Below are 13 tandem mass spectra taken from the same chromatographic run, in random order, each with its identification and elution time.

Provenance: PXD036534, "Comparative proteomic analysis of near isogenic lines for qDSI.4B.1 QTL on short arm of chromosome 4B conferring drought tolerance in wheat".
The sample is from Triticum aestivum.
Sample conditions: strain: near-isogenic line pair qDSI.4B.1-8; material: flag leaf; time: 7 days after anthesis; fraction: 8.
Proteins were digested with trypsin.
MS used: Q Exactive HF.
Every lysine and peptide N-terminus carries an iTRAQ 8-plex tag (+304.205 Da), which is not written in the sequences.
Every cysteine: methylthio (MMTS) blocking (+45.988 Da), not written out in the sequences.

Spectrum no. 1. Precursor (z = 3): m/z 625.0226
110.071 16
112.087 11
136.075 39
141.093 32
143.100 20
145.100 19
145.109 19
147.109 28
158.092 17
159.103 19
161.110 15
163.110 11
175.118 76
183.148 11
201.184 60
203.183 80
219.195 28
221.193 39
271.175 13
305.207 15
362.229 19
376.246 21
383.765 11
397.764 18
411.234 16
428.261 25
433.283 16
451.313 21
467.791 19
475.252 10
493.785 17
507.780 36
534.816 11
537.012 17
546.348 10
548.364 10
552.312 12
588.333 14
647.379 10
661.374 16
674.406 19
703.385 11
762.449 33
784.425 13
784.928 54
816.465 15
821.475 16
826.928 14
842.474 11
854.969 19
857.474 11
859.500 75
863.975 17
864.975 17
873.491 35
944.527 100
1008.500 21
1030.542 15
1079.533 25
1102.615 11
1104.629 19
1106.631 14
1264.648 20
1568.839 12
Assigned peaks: immonium R-NH3 = 112.087, immonium Y = 136.075, y1-NH3 = 158.092, y1 = 175.118, y2-NH3 = 271.175, b1 = 362.229, b2(2+) = 397.764, b3(2+) = 433.283, internal PIYT = 475.252, b4(2+) = 507.780, y4 = 552.312, internal PIYTI = 588.333, y5-H2O = 647.379, b7(2+) = 661.374, y6 = 762.449, b9-H2O(2+) = 784.425, b9-NH3(2+) = 784.928, y7-NH3 = 842.474, y7 = 859.500, y8 = 1008.500, y9 = 1079.533, b9-NH3 = 1568.839
Best match: GKACPPIYTIR, very strong, 99%
RT: 44.2 min

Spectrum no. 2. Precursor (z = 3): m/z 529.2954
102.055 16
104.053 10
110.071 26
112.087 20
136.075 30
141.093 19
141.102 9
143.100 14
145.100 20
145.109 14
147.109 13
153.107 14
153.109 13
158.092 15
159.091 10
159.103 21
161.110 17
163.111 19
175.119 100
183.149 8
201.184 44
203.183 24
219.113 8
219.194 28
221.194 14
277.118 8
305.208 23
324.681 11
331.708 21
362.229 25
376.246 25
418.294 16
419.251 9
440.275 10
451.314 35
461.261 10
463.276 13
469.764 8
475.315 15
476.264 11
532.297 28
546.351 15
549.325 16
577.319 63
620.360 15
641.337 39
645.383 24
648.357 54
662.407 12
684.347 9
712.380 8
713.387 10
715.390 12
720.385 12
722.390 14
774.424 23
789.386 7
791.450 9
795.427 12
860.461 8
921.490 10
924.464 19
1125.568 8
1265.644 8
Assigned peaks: immonium E = 102.055, immonium R-NH3 = 112.087, y1-NH3 = 158.092, y1 = 175.119, y5(2+) = 331.708, b1 = 362.229, y3-NH3 = 461.261, b2 = 463.276, y7(2+) = 469.764, y4-NH3 = 532.297, y4 = 549.325, b3 = 577.319, a4 = 620.360, y5-NH3 = 645.383, b4 = 648.357, y5 = 662.407, y6-NH3 = 774.424, y6 = 791.450, b5 = 795.427, y7-NH3 = 921.490, b6 = 924.464
Best match: GTNAFELAFRR, very strong, 99%
RT: 46.8 min

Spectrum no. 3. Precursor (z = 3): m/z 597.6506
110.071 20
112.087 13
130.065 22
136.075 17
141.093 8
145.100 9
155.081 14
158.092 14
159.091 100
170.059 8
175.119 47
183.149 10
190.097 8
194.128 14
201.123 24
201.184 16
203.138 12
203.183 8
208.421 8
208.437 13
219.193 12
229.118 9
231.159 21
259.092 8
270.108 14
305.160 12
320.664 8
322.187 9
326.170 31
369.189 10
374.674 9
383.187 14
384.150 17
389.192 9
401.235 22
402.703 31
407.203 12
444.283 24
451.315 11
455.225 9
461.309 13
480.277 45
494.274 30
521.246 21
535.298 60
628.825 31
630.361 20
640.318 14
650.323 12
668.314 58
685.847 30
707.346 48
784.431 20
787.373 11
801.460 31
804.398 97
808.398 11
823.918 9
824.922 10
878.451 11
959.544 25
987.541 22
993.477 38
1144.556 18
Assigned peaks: immonium R-NH3 = 112.087, internal PG = 155.081, y1-NH3 = 158.092, immonium W = 159.091, y1 = 175.119, b1(2+) = 231.159, internal PGD = 270.108, y2-NH3 = 305.160, y2 = 322.187, internal PGDN = 384.150, b4(2+) = 401.235, y7(2+) = 402.703, b1 = 461.309, b5(2+) = 494.274, y4 = 535.298, b8(2+) = 628.825, b2-NH3 = 630.361, y5 = 650.323, b9(2+) = 685.847, y6 = 707.346, b4-NH3 = 784.431, y7-NH3 = 787.373, b4 = 801.460, y7 = 804.398, a5 = 959.544, b5 = 987.541, y10 = 1144.556
Best match: RWPGWPGDNVFR, very strong, 99%
RT: 58.1 min

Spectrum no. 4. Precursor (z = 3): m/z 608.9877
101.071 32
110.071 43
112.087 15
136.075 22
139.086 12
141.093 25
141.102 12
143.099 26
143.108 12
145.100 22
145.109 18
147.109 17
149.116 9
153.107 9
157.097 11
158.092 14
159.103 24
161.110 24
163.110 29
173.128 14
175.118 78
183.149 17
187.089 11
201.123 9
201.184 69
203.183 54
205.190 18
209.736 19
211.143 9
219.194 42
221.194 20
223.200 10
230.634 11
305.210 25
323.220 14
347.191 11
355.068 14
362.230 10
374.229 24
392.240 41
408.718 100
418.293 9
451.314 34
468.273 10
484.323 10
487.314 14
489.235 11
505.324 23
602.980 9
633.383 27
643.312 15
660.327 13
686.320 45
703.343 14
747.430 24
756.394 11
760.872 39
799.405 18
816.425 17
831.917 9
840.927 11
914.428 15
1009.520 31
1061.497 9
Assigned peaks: immonium Q = 101.071, immonium R-NH3 = 112.087, y1-NH3 = 158.092, y1 = 175.118, y3(2+) = 230.634, cleaved tag = 305.210, b1 = 392.240, y7(2+) = 408.718, b2-H2O = 487.314, b2 = 505.324, precursor-H2O(3+) = 602.980, b3 = 633.383, y6-NH3 = 686.320, y6 = 703.343, b4 = 747.430, y7-NH3 = 799.405, y7 = 816.425, y8-NH3 = 914.428, b6 = 1009.520, y9-NH3 = 1061.497
Best match: SLQNFDIGGERER, very strong, 99%
RT: 36.0 min

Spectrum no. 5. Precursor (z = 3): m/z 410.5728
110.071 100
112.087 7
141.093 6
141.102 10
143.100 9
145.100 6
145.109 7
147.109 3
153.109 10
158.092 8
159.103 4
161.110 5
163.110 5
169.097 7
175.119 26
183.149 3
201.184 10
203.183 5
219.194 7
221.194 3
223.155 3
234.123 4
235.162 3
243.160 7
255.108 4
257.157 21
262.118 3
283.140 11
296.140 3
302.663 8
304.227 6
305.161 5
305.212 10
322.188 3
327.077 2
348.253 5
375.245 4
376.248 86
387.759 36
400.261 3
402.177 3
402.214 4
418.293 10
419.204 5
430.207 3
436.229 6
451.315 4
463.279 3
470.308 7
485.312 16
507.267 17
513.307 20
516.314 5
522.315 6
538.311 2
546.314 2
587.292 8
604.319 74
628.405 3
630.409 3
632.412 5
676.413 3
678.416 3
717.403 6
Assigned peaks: immonium H = 110.071, immonium R-NH3 = 112.087, internal PA-CO = 141.102, y1-NH3 = 158.092, internal PA = 169.097, y1 = 175.119, internal NF-CO = 234.123, b2(2+) = 257.157, internal NF = 262.118, internal PAN = 283.140, y5(2+) = 302.663, y2-NH3 = 305.161, cleaved tag = 305.212, y2 = 322.188, a1 = 348.253, b1 = 376.248, y3-NH3 = 419.204, internal PANF = 430.207, y3 = 436.229, a2 = 485.312, y4 = 507.267, b2 = 513.307, y5-NH3 = 587.292, y5 = 604.319, y6 = 717.403
Best match: AHLPANFR, very strong, 99%
RT: 24.9 min

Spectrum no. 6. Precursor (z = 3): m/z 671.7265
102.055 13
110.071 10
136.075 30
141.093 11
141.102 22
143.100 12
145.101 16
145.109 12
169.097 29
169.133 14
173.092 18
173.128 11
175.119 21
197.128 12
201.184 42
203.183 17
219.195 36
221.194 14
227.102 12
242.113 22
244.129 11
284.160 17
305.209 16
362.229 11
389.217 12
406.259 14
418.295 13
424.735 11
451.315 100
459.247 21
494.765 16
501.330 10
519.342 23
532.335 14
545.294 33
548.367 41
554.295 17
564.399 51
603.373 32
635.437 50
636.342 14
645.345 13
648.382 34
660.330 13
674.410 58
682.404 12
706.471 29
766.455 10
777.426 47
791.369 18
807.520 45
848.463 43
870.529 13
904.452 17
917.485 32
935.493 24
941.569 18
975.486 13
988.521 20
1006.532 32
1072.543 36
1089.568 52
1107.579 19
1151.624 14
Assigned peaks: immonium E = 102.055, internal AT = 173.092, internal TAA = 244.129, cleaved tag = 305.209, b1 = 406.259, y1 = 451.315, b2-H2O = 501.330, b2 = 519.342, y2 = 564.399, y3 = 635.437, b3 = 648.382, y4 = 706.471, b4 = 777.426, y5 = 807.520, b5 = 848.463, b6-H2O = 917.485, b6 = 935.493, b7-H2O = 988.521, b7 = 1006.532, b8-H2O = 1089.568, b8 = 1107.579
Best match: TLEEASATVTAALK, very strong, 99%
RT: 65.0 min

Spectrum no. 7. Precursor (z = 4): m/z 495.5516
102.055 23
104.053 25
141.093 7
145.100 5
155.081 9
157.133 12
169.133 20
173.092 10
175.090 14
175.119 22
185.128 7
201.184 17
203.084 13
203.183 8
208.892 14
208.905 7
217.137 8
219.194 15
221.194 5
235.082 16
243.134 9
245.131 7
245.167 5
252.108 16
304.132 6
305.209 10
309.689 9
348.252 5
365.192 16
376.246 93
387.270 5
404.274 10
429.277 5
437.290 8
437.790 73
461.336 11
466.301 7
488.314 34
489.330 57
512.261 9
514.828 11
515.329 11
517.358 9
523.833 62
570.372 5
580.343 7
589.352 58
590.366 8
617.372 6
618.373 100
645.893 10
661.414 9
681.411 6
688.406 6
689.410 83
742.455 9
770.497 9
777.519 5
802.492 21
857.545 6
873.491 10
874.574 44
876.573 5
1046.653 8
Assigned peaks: immonium E = 102.055, immonium M = 104.053, internal PG = 155.081, internal AL-CO = 157.133, internal AT = 173.092, internal MA-CO = 175.090, y1 = 175.119, internal AL = 185.128, internal MA = 203.084, internal LM-CO = 217.137, internal LE = 243.134, internal LM = 245.131, internal MAT = 304.132, cleaved tag = 305.209, a1 = 348.252, b1 = 376.246, y5-NH3(2+) = 429.277, y5(2+) = 437.790, a2 = 461.336, y6(2+) = 488.314, b2 = 489.330, y7-H2O(2+) = 514.828, y7-H2O(2+) isotope = 515.329, y7(2+) = 523.833, y8-H2O(2+) = 580.343, y8(2+) = 589.352, b3 = 618.373, y9(2+) = 645.893, a4 = 661.414, y10(2+) = 681.411, b4 = 689.410, y4 = 777.519, b5 = 802.492, y5-NH3 = 857.545, y5 = 874.574, y7 = 1046.653
Best match: ALEALMATPGLKR, very strong, 99%
RT: 62.9 min

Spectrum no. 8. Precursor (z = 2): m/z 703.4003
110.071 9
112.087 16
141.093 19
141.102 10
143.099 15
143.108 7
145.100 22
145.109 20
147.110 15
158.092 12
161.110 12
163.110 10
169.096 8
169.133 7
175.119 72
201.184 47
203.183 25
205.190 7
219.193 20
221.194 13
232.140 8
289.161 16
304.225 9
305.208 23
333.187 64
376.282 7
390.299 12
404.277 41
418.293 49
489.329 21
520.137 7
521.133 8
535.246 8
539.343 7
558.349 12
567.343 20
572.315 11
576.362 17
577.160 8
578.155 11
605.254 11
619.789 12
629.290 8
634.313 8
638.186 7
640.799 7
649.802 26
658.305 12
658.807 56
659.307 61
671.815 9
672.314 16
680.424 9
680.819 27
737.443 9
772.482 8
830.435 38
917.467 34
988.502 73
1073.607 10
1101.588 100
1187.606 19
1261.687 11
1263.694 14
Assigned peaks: immonium R-NH3 = 112.087, y1-NH3 = 158.092, y1 = 175.119, y3 = 333.187, a1 = 390.299, b1 = 418.293, b2 = 489.329, y5 = 535.246, b3-H2O = 558.349, b3 = 576.362, y6 = 634.313, b5 = 772.482, y8 = 830.435, y9 = 917.467, y10 = 988.502, b8 = 1073.607
Best match: LASPVVSDASR, very strong, 99%
RT: 32.8 min

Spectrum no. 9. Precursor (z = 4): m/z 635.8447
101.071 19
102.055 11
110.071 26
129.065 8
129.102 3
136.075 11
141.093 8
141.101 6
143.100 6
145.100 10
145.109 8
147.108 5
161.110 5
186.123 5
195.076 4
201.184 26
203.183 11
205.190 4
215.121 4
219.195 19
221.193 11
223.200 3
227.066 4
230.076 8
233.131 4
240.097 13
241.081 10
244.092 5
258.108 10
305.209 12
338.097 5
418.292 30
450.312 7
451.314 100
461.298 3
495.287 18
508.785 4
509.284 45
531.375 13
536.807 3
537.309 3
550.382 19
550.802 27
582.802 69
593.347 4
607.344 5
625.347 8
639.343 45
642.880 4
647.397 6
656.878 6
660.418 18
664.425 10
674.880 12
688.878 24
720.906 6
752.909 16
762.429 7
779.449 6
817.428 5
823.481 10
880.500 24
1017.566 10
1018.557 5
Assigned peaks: immonium Q = 101.071, immonium E = 102.055, immonium H = 110.071, immonium Y = 136.075, internal DN = 230.076, internal QE-H2O = 240.097, internal QD = 244.092, internal QE = 258.108, cleaved tag = 305.209, b1 = 418.292, y1 = 451.314, b6(2+) = 509.284, b2 = 531.375, y2 = 550.382, b7(2+) = 582.802, b8(2+) = 639.343, y3-NH3 = 647.397, b3 = 660.418, y3 = 664.425, b9(2+) = 688.878, b10(2+) = 752.909, y4-NH3 = 762.429, y4 = 779.449, b11(2+) = 817.428, b4 = 823.481, b5 = 880.500, b6 = 1017.566, y6-H2O = 1018.557
Best match: LLEYGHM[+15.9949]LVQEQDNVK, very strong, 99%
RT: 61.3 min

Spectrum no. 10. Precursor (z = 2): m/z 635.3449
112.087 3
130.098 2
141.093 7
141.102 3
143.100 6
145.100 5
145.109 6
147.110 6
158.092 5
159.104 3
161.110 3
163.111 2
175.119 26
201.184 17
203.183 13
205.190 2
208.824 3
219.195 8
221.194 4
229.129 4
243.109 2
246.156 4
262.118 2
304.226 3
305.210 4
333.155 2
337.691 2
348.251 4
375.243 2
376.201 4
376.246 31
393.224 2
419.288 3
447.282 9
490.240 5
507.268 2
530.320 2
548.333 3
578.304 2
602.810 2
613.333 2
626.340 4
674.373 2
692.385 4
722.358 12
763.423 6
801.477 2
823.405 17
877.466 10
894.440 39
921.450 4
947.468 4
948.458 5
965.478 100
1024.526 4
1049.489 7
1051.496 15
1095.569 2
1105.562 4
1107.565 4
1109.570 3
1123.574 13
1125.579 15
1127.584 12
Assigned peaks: immonium R-NH3 = 112.087, y1-NH3 = 158.092, y1 = 175.119, y2-NH3 = 229.129, internal GAN = 243.109, y2 = 246.156, internal NF = 262.118, cleaved tag = 305.210, internal ANF = 333.155, a1 = 348.251, y3-NH3 = 376.201, b1 = 376.246, y3 = 393.224, a2 = 419.288, b2 = 447.282, y4-NH3 = 490.240, y4 = 507.268, b3-H2O = 530.320, b3 = 548.333, y5 = 578.304, precursor-H2O(2+) = 626.340, b5-H2O = 674.373, b5 = 692.385, y7 = 722.358, b6 = 763.423, y8 = 823.405, b7 = 877.466, y9 = 894.440, b8 = 1024.526, b9 = 1095.569
Best match: AATSGANFAR, very strong, 99%
RT: 21.3 min

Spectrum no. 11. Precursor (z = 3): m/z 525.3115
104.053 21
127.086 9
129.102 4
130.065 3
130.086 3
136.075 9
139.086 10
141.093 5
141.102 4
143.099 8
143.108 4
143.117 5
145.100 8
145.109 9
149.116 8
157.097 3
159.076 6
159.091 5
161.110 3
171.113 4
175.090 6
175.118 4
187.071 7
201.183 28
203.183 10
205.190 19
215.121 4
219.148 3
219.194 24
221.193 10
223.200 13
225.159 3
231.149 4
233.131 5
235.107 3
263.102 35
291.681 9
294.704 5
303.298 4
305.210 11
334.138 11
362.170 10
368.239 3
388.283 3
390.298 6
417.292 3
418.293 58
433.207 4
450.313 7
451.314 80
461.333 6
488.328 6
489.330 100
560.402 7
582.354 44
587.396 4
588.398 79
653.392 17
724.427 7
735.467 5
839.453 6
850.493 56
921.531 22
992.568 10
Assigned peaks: immonium M = 104.053, internal AV-CO = 143.117, internal DA-CO = 159.076, internal AV = 171.113, internal DA = 187.071, internal FD-CO = 235.107, internal FD = 263.102, y2(2+) = 291.681, cleaved tag = 305.210, internal FDA = 334.138, internal VFD = 362.170, a1 = 390.298, b1 = 418.293, internal AVFD = 433.207, y1 = 451.314, a2 = 461.333, b2 = 489.330, a3 = 560.402, y2 = 582.354, b3 = 588.398, y3 = 653.392, y4 = 724.427, b4 = 735.467, y5 = 839.453, b5 = 850.493, b6 = 921.531, b7 = 992.568
Best match: LAVFDAAMK, very strong, 99%
RT: 64.9 min

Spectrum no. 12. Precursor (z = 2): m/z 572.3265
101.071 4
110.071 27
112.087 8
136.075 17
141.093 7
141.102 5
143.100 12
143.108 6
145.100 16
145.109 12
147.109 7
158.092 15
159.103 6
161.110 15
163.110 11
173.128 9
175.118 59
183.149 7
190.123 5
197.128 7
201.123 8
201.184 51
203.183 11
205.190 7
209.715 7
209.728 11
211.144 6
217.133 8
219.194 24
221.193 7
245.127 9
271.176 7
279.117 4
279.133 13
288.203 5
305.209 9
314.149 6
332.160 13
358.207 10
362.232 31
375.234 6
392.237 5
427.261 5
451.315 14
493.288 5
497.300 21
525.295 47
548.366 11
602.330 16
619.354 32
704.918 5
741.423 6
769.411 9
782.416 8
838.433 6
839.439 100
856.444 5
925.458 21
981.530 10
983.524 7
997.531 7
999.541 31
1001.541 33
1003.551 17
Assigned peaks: immonium R-NH3 = 112.087, immonium Y = 136.075, y1-NH3 = 158.092, y1 = 175.118, y2-NH3 = 271.176, y2 = 288.203, cleaved tag = 305.209, internal PFS-H2O = 314.149, internal PFS = 332.160, y3-NH3 = 358.207, b1 = 362.232, y3 = 375.234, a2 = 497.300, b2 = 525.295, y5-NH3 = 602.330, y5 = 619.354, a4 = 741.423, b4 = 769.411, y6 = 782.416, b5-H2O = 838.433, b5 = 856.444
Best match: GYPFSLR, very strong, 98%
RT: 42.9 min

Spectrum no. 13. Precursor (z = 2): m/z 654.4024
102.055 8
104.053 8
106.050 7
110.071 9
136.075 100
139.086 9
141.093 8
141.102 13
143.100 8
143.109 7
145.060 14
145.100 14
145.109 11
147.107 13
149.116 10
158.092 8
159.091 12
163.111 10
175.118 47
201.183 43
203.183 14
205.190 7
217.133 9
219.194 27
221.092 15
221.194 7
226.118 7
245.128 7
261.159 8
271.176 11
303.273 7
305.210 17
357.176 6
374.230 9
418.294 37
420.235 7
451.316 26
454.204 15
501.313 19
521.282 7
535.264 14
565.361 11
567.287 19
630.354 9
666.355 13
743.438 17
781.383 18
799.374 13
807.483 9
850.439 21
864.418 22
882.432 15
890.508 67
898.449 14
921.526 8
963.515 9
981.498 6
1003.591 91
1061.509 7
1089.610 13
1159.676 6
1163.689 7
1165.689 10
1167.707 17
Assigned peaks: immonium E = 102.055, y1-NH3 = 158.092, y1 = 175.118, y2-NH3 = 271.176, cleaved tag = 305.210, internal LEN = 357.176, b1 = 418.294, y4 = 501.313, b2 = 565.361, y5 = 630.354, y6 = 743.438, b4 = 807.483, y7 = 890.508, b5 = 921.526
Best match: IFLENVIR, very strong, 99%
RT: 66.0 min